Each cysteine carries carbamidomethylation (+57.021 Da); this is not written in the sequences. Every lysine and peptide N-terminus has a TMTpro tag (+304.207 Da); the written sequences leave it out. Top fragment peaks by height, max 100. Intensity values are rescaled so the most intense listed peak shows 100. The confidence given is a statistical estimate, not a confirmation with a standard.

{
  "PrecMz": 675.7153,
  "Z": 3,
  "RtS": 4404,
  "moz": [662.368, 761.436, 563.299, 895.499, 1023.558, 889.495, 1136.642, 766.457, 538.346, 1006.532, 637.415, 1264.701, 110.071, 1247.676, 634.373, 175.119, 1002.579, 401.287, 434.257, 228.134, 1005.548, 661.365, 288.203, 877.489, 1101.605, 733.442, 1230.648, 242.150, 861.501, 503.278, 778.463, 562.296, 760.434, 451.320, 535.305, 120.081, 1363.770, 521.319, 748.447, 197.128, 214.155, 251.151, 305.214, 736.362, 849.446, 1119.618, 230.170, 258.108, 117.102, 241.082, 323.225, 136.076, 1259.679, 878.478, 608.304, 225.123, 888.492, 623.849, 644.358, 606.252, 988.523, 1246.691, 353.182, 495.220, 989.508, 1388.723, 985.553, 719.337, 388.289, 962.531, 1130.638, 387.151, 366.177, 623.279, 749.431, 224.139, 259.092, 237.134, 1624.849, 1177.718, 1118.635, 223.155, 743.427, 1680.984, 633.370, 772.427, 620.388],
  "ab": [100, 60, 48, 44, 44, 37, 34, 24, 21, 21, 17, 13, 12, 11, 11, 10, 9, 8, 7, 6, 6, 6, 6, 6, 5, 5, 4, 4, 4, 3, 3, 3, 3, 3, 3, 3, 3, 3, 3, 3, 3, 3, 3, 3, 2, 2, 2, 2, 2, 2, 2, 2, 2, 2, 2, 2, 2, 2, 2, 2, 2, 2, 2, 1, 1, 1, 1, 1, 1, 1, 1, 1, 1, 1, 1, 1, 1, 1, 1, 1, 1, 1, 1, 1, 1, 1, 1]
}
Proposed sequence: EEVVQLQEEVHLLR (prob. 99%)
Modifications: only the fixed ones | Molecular formula: C83[13C]7H150N22[15N]2O28 | Calculated mass: 2024.1227 Da | Precursor error: +0.7 ppm | Explained intensity: 90% | Backbone bonds with an ion: 13 of 13 | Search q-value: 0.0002 | Source protein: Kazrin (Kazn, Q5FWS6)
What each peak is:
* 175.119 = y1
* 288.203 = y2
* 401.287 = y3
* 538.346 = y4
* 637.415 = y5
* 766.457 = y6
* 895.499 = y7
* 1023.558 = y8
* 1136.642 = y9
* 1264.701 = y10
* 1363.770 = y11
* 434.257 = b1
* 563.299 = b2
* 662.368 = b3
* 761.436 = b4
* 889.495 = b5
* 1002.579 = b6
* 1130.638 = b7
* 1259.679 = b8
* 1388.723 = b9
* 1624.849 = b11
* 521.319 = y4-NH3
* 620.388 = y5-NH3
* 748.447 = y6-H2O
* 749.431 = y6-NH3
* 877.489 = y7-H2O
* 878.478 = y7-NH3
* 1005.548 = y8-H2O
* 1006.532 = y8-NH3
* 503.278 = y8-H2O²⁺
* 1118.635 = y9-H2O
* 1119.618 = y9-NH3
* 1246.691 = y10-H2O
* 1247.676 = y10-NH3
* 623.849 = y10-H2O²⁺
* 644.358 = b3-H2O
* 743.427 = b4-H2O
* 985.553 = b6-NH3
* 535.305 = a2
* 634.373 = a3
* 733.442 = a4
* 861.501 = a5
* 214.155 = internal-QL-CO
* 223.155 = internal-HL-CO
* 228.134 = internal-VQ
* 237.134 = internal-VH
* 241.082 = internal-EE-H2O
* 242.150 = internal-QL
* 251.151 = internal-HL
* 258.108 = internal-QE
* 259.092 = internal-EE
* 366.177 = internal-EVH
* 387.151 = internal-QEE
* 495.220 = internal-EEVH
* 110.071 = immonium H
* 305.214 = tag ion

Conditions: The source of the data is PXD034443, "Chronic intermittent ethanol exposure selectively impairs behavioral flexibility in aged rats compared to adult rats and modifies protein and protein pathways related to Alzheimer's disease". Organism: Rattus norvegicus. Conditions of this sample: material: hippocampus; time: young adult (8 weeks old at start); tmt mix: ethanol gavage and water gavage rats; fraction: 14. The digestion used trypsin. The peptides were measured on Q Exactive HF.